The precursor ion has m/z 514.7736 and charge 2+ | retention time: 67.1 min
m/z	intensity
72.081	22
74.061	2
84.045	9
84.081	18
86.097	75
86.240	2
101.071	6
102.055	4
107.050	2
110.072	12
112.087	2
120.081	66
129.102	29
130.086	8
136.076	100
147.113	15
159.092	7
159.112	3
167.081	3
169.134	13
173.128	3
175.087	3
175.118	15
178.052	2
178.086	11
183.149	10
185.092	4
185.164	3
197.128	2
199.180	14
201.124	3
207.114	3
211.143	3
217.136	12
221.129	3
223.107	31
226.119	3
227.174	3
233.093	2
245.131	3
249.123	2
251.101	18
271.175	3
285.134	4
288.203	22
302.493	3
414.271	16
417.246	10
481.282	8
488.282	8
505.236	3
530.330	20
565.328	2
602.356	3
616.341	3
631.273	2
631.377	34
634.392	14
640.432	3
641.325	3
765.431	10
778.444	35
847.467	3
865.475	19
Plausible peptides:
1) YSFTIELR, 99%
Mods: none; Monoisotopic mass: 1027.5338 Da; Precursor mass error: -1.2 ppm; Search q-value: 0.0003; Taxon: Homo sapiens; Neutral mass: 1027.533 Da
Ion assignments:
74.061 imm. T
84.045 imm. E-H2O
86.097 imm. L/I
102.055 imm. E
112.087 imm. R-NH3
120.081 imm. F
136.076 imm. Y
175.118 y1
221.129 int. FT-CO
223.107 a2
233.093 b2-H2O
249.123 int. FT
251.101 b2
271.175 y2-NH3
288.203 y2
417.246 y3
530.330 y4
631.377 y5
778.444 y6
847.467 y7-H2O
865.475 y7

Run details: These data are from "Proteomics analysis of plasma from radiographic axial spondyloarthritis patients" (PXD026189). The sample analysed here came from Homo sapiens. Sample details: material: depleted plasma; treatment: adalimumab; clinical group: axial spondyloarthritis, non-responder. The digest was prepared with trypsin. Instrument = Q Exactive HF.